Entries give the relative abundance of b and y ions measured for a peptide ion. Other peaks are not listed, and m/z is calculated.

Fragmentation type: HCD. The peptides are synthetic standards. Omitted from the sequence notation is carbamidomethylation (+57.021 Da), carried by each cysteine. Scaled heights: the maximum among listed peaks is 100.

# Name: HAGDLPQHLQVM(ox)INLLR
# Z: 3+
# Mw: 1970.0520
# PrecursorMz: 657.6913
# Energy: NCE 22
#m/z (Th)	INTENSITY	label
175.119	21	y1
209.103	62	b2
381.152	25	b4
428.707	53	b8^2
485.249	65	b9^2
549.278	42	b10^2
558.334	12	y9^2
591.289	12	b6
598.812	19	b11^2
626.863	15	y10^2
719.347	30	b7
728.872	11	b13^2
739.419	24	y12^2
775.449	21	y6
795.961	40	y13^2
842.435	14	b15^2
874.518	18	y7
881.985	100	y15^2
917.504	71	y16^2
969.490	6	b9
1002.576	30	y8
1115.661	22	y9

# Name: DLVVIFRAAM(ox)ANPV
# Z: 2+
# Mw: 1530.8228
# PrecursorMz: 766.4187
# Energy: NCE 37
#m/z (Th)	INTENSITY	label
118.086	1	y1
215.139	100	y2
229.118	47	b2
328.187	33	b3
329.182	5	y3
427.255	11	b4
540.339	2	b5
687.408	1	b6
843.509	5	b7
845.430	1	y8
914.546	2	b8
985.583	5	b9
992.498	3	y9
1105.582	3	y10
1132.618	2	b10
1203.655	2	b11
1204.651	4	y11
1303.719	1	y12
1317.698	9	b12

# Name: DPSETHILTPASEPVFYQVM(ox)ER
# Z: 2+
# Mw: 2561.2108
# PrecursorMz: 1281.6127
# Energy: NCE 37
#m/z (Th)	INTENSITY	label
175.119	15	y1
213.087	8	b2
300.119	9	b3
304.162	6	y2
429.162	10	b4
530.209	30	b5
550.265	6	y4
667.268	100	b6
678.324	5	y5
780.352	62	b7
841.387	2	y6
893.436	24	b8
988.456	3	y7
994.484	13	b9
1184.577	12	y9
1249.606	7	b12
1400.651	2	y11
1568.741	18	y13
1669.789	5	y14
1782.873	7	y15

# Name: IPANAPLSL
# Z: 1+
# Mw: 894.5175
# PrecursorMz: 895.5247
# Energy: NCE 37
#m/z (Th)	INTENSITY	label
132.102	2	y1
211.144	100	b2
219.134	23	y2
282.181	26	b3
332.218	7	y3
396.224	67	b4
429.271	47	y4
467.261	35	b5
500.308	7	y5
564.314	9	b6
677.398	2	b7
782.441	3	y8

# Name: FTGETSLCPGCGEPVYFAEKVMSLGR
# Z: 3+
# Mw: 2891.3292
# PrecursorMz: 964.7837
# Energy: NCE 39
#m/z (Th)	INTENSITY	label
175.119	48	y1
232.140	19	y2
249.123	29	b2
306.145	7	b3
345.224	8	y3
432.257	32	y4
435.187	7	b4
563.297	37	y5
650.840	9	y11^2
662.365	42	y6
748.900	15	y13^2
790.460	44	y7
919.503	28	y8
990.540	56	y9
998.985	8	y18^2
1137.609	54	y10
1300.672	47	y11
1399.740	11	y12
1496.793	100	y13
1682.857	12	y15

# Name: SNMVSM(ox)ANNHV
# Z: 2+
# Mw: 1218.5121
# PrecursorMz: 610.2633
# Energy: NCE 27
#m/z (Th)	INTENSITY	label
255.145	7	y2
333.123	44	b3
369.188	8	y3
432.191	9	b4
483.231	12	y4
519.223	11	b5
554.268	36	y5
701.304	17	y6
788.336	100	y7
887.404	39	y8

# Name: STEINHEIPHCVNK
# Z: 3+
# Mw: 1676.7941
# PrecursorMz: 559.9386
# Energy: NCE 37
#m/z (Th)	INTENSITY	label
147.113	38	y1
189.087	46	b2
261.156	38	y2
318.130	16	b3
329.160	8	y5^2
360.224	7	y3
377.687	25	y6^2
520.255	49	y4
567.280	29	y9^2
624.301	16	y10^2
657.314	34	y5
682.315	11	b6
745.364	11	y12^2
754.366	100	y6
811.358	16	b7
867.451	25	y7
924.442	10	b8
996.493	15	y8